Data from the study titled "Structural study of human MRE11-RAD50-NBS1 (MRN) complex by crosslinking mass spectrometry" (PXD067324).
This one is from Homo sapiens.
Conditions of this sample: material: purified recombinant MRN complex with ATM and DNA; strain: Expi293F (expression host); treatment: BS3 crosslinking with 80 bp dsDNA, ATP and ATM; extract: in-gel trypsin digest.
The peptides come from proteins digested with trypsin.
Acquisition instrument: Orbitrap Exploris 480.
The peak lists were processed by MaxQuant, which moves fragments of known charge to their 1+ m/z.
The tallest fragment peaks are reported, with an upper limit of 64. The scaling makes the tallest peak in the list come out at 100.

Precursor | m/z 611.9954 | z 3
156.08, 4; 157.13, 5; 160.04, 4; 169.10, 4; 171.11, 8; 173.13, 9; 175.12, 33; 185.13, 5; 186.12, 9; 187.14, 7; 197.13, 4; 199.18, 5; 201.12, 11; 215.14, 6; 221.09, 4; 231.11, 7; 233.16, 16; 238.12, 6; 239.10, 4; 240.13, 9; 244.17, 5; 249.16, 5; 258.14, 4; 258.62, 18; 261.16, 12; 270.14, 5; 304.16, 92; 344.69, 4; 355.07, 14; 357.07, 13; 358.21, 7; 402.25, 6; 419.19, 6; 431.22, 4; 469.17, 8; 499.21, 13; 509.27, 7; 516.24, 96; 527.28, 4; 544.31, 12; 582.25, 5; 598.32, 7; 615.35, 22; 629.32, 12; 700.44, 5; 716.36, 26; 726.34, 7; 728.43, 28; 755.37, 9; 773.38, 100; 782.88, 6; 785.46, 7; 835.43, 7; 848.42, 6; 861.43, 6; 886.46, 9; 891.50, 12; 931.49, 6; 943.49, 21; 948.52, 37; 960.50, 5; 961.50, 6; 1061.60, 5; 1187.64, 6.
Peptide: GSTK(cam)IALYGLGSIPDER [50%]; (cam)-GSTKIALYGLGSIPDER [20%]
Assignments for the first candidate: int IA-CO = 157.13, int GL = 171.11, int SI-CO = 173.13, y1 = 175.12, int IA = 185.13, int SI = 201.12, int YG = 221.09, int LGS-H2O = 240.13, int LGS = 258.14, y4 2+ = 258.62, y2 = 304.16, y3 = 419.19, b4 = 431.22, y4-NH3 = 499.21, y4 = 516.24, b5-NH3 = 527.28, b5 = 544.31, b6-NH3 = 598.32, b6 = 615.35, y5 = 629.32, a7 = 700.44, y6 = 716.36, b7 = 728.43, y7-H2O = 755.37, y7 = 773.38, y8 = 886.46, b8 = 891.50, b9-NH3 = 931.49, y9 = 943.49, b9 = 948.52, b10 = 1061.60, b12-H2O = 1187.64